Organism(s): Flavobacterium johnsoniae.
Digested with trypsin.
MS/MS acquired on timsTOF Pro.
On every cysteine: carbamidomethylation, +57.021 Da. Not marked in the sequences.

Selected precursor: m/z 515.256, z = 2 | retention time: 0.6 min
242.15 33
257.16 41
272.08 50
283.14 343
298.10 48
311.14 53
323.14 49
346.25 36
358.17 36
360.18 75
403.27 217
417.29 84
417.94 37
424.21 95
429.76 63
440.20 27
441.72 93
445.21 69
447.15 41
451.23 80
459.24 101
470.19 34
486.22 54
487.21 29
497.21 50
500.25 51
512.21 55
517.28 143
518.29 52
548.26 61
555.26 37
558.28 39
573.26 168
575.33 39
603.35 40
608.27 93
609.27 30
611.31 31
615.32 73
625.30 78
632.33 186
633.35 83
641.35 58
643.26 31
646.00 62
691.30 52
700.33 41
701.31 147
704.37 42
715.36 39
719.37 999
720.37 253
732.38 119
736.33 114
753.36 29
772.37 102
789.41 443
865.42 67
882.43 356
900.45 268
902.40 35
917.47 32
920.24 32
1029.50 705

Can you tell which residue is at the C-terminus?
Lysine, written K.

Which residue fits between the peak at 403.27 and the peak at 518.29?
A difference of 115.02 is observed; it matches aspartate (D), residue mass 115.03.

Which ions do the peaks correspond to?
403.27 -> y3; 518.29 -> y4; 632.33 -> y5; 719.37 -> y6; 360.18 -> y6++; 882.43 -> y7; 441.72 -> y7++; 311.14 -> b2; 512.21 -> b4; 257.16 -> y2-H2O; 615.32 -> y5-NH3; 283.14 -> a2; 1029.50 -> parent; 358.17 -> NDK internal

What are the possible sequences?
FYSNDKQK
Confidence: very strong, 99%

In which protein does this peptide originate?
Tetratricopeptide repeat protein (BKM63_04500, A0A1J7BXW9), residues 219 to 226 (other genes whose proteins hold it: 1).

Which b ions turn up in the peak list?
b2 and b4.

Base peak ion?
You are looking at y6 at m/z 719.37, which corresponds to the last 6 residues (SNDKQK), charge 1+.

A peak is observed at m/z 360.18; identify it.
The peak at m/z 360.18 is y6++: the last 6 residues (SNDKQK), charge 2+.